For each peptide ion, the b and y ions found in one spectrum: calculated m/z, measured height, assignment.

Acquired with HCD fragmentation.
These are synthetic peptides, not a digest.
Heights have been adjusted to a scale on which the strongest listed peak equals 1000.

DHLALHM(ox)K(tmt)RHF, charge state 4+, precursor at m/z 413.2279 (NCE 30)
```text
<166.086, 195> <y1>
<253.093, 1000> <b2>
<344.182, 98> <b6++>
<366.177, 305> <b3>
<367.538, 85> <y6+++>
<428.911, 195> <y8+++>
<437.214, 415> <b4>
<466.606, 293> <y9+++>
<482.273, 402> <y5++>
<495.608, 110> <b10+++>
<550.298, 195> <b5>
<550.803, 354> <y6++>
<642.863, 146> <y8++>
```

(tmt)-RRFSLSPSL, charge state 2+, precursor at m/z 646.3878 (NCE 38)
```text
<132.102, 60> <y1>
<219.134, 240> <y2>
<316.187, 1000> <y3>
<386.271, 140> <b1>
<388.740, 130> <b4++>
<403.219, 220> <y4>
<445.282, 170> <b5++>
<488.798, 320> <b6++>
<537.325, 140> <b7++>
<542.372, 90> <b2>
<580.841, 760> <b8++>
<776.473, 30> <b4>
<906.504, 150> <y8>
```

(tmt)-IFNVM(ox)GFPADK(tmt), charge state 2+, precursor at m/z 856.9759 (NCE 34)
```text
<343.254, 550> <b1>
<376.276, 1000> <y1>
<490.323, 330> <b2>
<491.303, 120> <y2>
<604.366, 480> <b3>
<659.393, 950> <y4>
<703.434, 430> <b4>
<806.461, 120> <y5>
<850.469, 130> <b5>
<863.482, 360> <y6>
<907.491, 80> <b6>
<1010.518, 140> <y7>
<1054.559, 190> <b7>
<1109.586, 50> <y8>
<1222.649, 30> <b9>
<1223.629, 50> <y9>
<1337.676, 130> <b10>
<1370.698, 110> <y10>
```

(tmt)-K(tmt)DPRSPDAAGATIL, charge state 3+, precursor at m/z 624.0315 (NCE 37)
```text
<132.102, 50> <y1>
<245.186, 70> <y2>
<351.731, 380> <b2++>
<478.308, 10> <b4++>
<545.329, 10> <y6>
<587.428, 30> <b1>
<627.864, 110> <b7++>
<663.383, 40> <b8++>
<698.901, 50> <b9++>
<702.455, 1000> <b2>
<727.412, 240> <b10++>
<762.930, 200> <b11++>
<813.454, 120> <b12++>
<1168.632, 20> <y12>
```

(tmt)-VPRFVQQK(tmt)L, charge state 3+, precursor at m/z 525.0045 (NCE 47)
```text
<132.102, 30> <y1>
<291.700, 190> <b3++>
<329.239, 1000> <b1>
<365.234, 30> <b4++>
<414.768, 20> <b5++>
<426.291, 30> <b2>
<478.798, 50> <b6++>
<489.360, 240> <y2>
<542.827, 50> <b7++>
<617.418, 140> <y3>
<622.887, 110> <y8++>
<729.461, 50> <b4>
<745.477, 140> <y4>
<828.529, 20> <b5>
<844.545, 50> <y5>
<956.588, 40> <b6>
<991.614, 50> <y6>
<1084.646, 30> <b7>
<1244.768, 30> <y8>
```

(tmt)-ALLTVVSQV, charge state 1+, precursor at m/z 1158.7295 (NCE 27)
```text
<301.207, 70> <b1>
<333.177, 20> <y3>
<414.291, 150> <b2>
<527.375, 310> <b3>
<628.423, 400> <b4>
<727.492, 750> <b5>
<826.560, 1000> <b6>
<858.529, 10> <y8>
<913.592, 360> <b7>
<1041.651, 220> <b8>
```

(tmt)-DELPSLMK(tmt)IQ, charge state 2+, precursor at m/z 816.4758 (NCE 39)
```text
<147.076, 30> <y1>
<345.197, 480> <b1>
<474.240, 1000> <b2>
<587.324, 480> <b3>
<617.418, 160> <y3>
<686.899, 390> <b8++>
<743.441, 170> <b9++>
<748.459, 110> <y4>
<771.409, 130> <b5>
<861.543, 60> <y5>
<884.493, 140> <b6>
<948.575, 50> <y6>
<1015.533, 110> <b7>
<1045.628, 410> <y7>
<1158.712, 80> <y8>
<1287.754, 30> <y9>
```

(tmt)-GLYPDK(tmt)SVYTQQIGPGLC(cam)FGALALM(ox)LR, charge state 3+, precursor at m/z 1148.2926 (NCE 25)
```text
<920.006, 333> <b12++>
<976.548, 1000> <b13++>
<1005.059, 333> <b14++>
<1112.584, 333> <y20++>
```

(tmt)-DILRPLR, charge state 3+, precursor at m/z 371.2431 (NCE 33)
```text
<175.119, 570> <y1>
<193.132, 120> <y3++>
<271.182, 80> <y4++>
<288.203, 100> <y2>
<327.724, 60> <y5++>
<345.197, 830> <b1>
<364.237, 310> <b4++>
<384.266, 740> <y6++>
<385.256, 1000> <y3>
<412.763, 100> <b5++>
<458.281, 740> <b2>
<469.305, 110> <b6++>
<571.365, 170> <b3>
```

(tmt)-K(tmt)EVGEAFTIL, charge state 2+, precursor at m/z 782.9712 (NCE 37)
```text
<132.102, 10> <y1>
<245.186, 90> <y2>
<501.305, 710> <b5++>
<536.824, 1000> <b6++>
<587.428, 50> <b1>
<610.358, 800> <b7++>
<660.882, 560> <b8++>
<716.471, 50> <b2>
<717.424, 50> <b9++>
<815.539, 30> <b3>
<872.561, 20> <b4>
<1001.603, 90> <b5>
<1072.640, 100> <b6>
<1219.709, 50> <b7>
<1320.756, 30> <b8>
```

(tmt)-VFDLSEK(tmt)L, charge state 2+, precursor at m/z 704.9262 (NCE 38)
```text
<329.239, 220> <b1>
<476.307, 60> <b2>
<489.360, 110> <y2>
<591.334, 300> <b3>
<618.402, 40> <y3>
<639.379, 70> <b7++>
<704.418, 180> <b4>
<705.434, 1000> <y4>
<791.450, 40> <b5>
<818.518, 150> <y5>
<920.493, 40> <b6>
<933.545, 40> <y6>
<1080.614, 110> <y7>
```

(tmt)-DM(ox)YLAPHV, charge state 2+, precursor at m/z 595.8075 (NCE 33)
```text
<255.145, 440> <y2>
<345.197, 70> <b1>
<352.198, 940> <y3>
<423.235, 70> <y4>
<492.233, 70> <b2>
<536.319, 10> <y5>
<537.268, 310> <b7++>
<655.296, 250> <b3>
<699.382, 10> <y6>
<768.380, 360> <b4>
<839.417, 1000> <b5>
<936.470, 30> <b6>
```

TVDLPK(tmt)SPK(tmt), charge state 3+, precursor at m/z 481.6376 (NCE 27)
```text
<201.123, 150> <b2>
<237.168, 20> <y2++>
<316.150, 280> <b3>
<376.276, 20> <y1>
<429.234, 40> <b4>
<459.313, 40> <y4++>
<473.328, 120> <y2>
<507.839, 1000> <y5++>
<560.361, 30> <y3>
<564.381, 170> <y6++>
<621.895, 720> <y7++>
<671.429, 10> <y8++>
```